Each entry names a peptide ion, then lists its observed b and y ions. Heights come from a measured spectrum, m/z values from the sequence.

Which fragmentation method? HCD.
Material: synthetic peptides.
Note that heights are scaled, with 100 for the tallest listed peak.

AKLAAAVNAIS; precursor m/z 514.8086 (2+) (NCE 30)
106.050 10 y(1)
200.139 9 b(2)
219.134 18 y(2)
313.223 2 b(3)
370.227 39 b(8)²⁺
384.261 9 b(4)
405.745 33 b(9)²⁺
455.298 9 b(5)
526.335 15 b(6)
625.403 21 b(7)
739.446 48 b(8)
810.483 100 b(9)
923.567 4 b(10)

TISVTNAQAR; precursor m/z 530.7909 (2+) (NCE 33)
175.119 5 y(1)
215.139 17 b(2)
246.156 1 y(2)
302.171 6 b(3)
374.215 3 y(3)
445.252 4 y(4)
559.295 9 y(5)
660.342 31 y(6)
759.411 12 y(7)
846.443 100 y(8)

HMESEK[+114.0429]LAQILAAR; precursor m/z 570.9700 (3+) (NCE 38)
175.119 32 y(1)
215.642 1 y(4)²⁺
246.156 9 y(2)
269.107 50 b(2)
317.193 27 y(3)
398.149 18 b(3)
428.685 9 b(6)²⁺
430.277 79 y(4)
485.181 11 b(4)
520.745 2 b(8)²⁺
543.361 82 y(5)
614.224 34 b(5)
671.420 87 y(6)
742.457 100 y(7)
855.541 33 y(8)
856.362 19 b(6)
969.446 6 b(7)
1040.483 3 b(8)

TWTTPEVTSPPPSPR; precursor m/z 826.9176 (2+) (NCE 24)
272.172 6 y(2)
288.134 42 b(2)
389.182 11 b(3)
456.257 2 y(4)
490.230 8 b(4)
553.309 7 y(5)
582.306 34 y(11)²⁺
632.830 13 y(12)²⁺
650.362 51 y(6)
683.354 4 y(13)²⁺
716.325 2 b(6)
737.394 17 y(7)
776.394 2 y(14)²⁺
815.393 3 b(7)
838.442 24 y(8)
916.441 2 b(8)
937.510 5 y(9)
1003.473 5 b(9)
1066.553 3 y(10)
1100.526 1 b(10)
1163.605 100 y(11)
1264.653 15 y(12)
1365.701 29 y(13)

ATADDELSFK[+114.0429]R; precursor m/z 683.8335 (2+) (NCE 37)
173.092 30 b(2)
175.119 29 y(1)
359.156 4 b(4)
417.257 13 y(2)
474.183 3 b(5)
564.325 23 y(3)
651.357 100 y(4)
764.441 73 y(5)
893.484 48 y(6)
1008.511 47 y(7)
1123.538 49 y(8)
1194.575 39 y(9)

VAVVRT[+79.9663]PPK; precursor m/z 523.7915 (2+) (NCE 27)
147.113 9 y(1)
171.113 19 b(2)
244.166 6 y(2)
270.181 10 b(3)
341.218 100 y(3)
389.205 6 y(6)²⁺
438.739 23 y(7)²⁺
474.257 36 y(8)²⁺
525.351 6 b(5)
678.333 10 y(5)
706.365 48 b(6)
777.402 13 y(6)
876.470 14 y(7)
947.507 5 y(8)

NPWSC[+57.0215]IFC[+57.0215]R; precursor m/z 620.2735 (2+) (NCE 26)
175.119 7 y(1)
212.103 8 b(2)
335.150 15 y(2)
378.170 4 y(5)²⁺
398.182 28 b(3)
482.218 40 y(3)
485.214 10 b(4)
514.726 16 y(7)²⁺
563.252 78 y(8)²⁺
595.302 22 y(4)
755.333 37 y(5)
758.329 2 b(6)
842.365 100 y(6)
1028.444 37 y(7)
1125.497 2 y(8)